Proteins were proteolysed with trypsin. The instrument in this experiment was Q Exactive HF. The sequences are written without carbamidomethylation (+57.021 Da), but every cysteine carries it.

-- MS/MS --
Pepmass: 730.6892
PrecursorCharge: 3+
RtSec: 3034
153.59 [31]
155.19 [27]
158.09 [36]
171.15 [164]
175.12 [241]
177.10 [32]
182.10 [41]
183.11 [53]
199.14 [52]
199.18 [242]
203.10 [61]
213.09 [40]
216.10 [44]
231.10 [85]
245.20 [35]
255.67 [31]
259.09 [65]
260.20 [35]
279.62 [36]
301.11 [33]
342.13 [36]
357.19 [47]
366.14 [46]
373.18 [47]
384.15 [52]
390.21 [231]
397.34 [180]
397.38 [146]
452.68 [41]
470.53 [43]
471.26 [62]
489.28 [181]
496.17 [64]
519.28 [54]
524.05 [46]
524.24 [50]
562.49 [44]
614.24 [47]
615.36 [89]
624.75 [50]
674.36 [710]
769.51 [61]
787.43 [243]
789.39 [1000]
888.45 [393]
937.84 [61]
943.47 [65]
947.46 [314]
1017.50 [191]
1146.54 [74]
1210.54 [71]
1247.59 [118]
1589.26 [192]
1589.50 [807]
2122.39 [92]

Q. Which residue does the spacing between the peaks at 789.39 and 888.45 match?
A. Gap 99.06: valine (V), residue mass 99.07.

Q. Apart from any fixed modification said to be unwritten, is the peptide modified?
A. Nope.

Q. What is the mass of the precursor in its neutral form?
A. 2189.046 Da, i.e. (m/z − 1.00728) × 3.

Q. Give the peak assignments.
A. y1 +R = 175.12, y3 +TN = 390.21, y4 +V = 489.28, y6 +GQ = 674.36, y7 +D = 789.39, y8 +V = 888.45, y9 +E = 1017.50, y10 +E = 1146.54, y11 +T = 1247.59, b2 +VV = 199.14, b9 = 943.47, y1-NH3 = 158.09, y3-NH3 = 373.18, y4-H2O = 471.26, a2 = 171.15, internal TE-CO = 203.10, internal TE-H2O = 213.09, internal TN = 216.10, internal TE = 231.10, internal EE = 259.09, internal ENG = 301.11

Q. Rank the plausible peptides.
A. VVENGTETITEEVDGQVTNR, probability 0.99

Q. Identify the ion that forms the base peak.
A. Ion: y7. m/z: 789.39. Corresponds to the last 7 residues (DGQVTNR), charge 1+.

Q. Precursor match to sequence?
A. Referenced to the computed m/z of 730.6889, the error is +0.4 ppm.

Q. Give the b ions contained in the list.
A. b2 and b9.